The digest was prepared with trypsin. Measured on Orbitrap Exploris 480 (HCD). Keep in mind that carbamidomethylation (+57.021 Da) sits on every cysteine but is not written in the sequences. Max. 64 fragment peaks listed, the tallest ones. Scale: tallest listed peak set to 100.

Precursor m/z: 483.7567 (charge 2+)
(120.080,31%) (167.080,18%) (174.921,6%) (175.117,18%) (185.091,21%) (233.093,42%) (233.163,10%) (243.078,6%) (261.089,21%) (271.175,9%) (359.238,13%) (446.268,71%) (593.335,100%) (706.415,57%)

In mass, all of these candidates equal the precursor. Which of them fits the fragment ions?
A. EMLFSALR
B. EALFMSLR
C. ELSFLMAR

A, namely EMLFSALR.

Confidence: 99%
Identified fragments: 593.335 (y5); 446.268 (y4); 706.415 (y6); 233.093 (a2); 120.080 (imm. F); 261.089 (b2); 175.117 (y1); 359.238 (y3); 271.175 (y2-NH3); 243.078 (b2-H2O)